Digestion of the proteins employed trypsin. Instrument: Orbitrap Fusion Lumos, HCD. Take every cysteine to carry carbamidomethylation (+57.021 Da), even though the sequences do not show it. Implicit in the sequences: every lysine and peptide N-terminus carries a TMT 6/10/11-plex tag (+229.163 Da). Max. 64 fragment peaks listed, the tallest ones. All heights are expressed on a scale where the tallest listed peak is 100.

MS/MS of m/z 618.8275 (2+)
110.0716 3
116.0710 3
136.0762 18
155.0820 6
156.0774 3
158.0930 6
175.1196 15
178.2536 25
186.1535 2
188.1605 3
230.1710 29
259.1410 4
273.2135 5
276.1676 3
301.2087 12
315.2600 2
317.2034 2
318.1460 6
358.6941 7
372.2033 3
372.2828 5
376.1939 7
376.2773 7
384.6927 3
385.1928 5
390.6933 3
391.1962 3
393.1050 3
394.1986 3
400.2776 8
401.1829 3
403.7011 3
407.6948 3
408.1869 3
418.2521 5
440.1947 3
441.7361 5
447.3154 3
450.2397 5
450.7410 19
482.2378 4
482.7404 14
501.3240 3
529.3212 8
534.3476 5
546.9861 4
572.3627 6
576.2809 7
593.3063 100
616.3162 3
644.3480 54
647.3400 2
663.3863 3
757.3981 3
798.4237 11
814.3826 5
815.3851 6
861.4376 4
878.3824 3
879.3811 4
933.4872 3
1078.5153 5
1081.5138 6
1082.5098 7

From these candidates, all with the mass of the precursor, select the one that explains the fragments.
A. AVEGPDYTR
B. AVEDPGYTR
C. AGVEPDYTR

B fits best. Matches (b and y ions) = 6 for A, 8 for B and 4 for C.

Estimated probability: 0.99
Peaks accounted for:
immonium Y 136.0762
internal PG 155.0820
y1-NH3+ 158.0930
y1+ 175.1196
cleaved tag 230.1710
y2-NH3+ 259.1410
a1+ 273.2135
y2+ 276.1676
b1+ 301.2087
internal PGY 318.1460
a2+ 372.2828
b2+ 400.2776
a3+ 501.3240
b3+ 529.3212
y5-NH3+ 576.2809
y5+ 593.3063
b4+ 644.3480
b6+ 798.4237